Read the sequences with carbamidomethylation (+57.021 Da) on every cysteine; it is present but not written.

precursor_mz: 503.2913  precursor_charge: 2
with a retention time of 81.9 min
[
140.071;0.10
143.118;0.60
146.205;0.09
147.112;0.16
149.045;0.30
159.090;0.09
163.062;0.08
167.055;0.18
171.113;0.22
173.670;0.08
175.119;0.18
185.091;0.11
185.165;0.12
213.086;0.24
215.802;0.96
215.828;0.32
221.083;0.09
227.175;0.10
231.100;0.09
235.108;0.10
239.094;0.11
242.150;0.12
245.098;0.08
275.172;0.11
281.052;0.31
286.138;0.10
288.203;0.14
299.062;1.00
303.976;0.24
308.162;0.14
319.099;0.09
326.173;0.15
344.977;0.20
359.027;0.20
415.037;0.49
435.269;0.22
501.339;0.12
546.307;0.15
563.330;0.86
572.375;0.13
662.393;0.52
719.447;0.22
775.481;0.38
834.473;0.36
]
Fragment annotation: 175.119 [y1]; 288.203 [y2]; 435.269 [y3]; 563.330 [y4]; 662.393 [y5]; 775.481 [y6]; 231.100 [b2]; 546.307 [y4-17]; 213.086 [b2-18]; 326.173 [b3-18]
Peptide: ETLVQFLR (0.99)
Share of listed intensity explained: 27% | Cleavages seen: 6 of 7 | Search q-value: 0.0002 | Protein: Ubiquitin protein ligase E3 component n-recognin 4 (UBR4, A0AAA9TU63) | Protein positions: 3471-3478 | Neutral mass: 1004.568 Da

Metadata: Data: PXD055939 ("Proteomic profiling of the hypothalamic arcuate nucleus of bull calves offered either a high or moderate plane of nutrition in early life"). This one is from Bos taurus. Experimental condition: material: hypothalamic arcuate nucleus. The peptides result from digestion with trypsin. How were the spectra acquired? On Q Exactive HF, using HCD.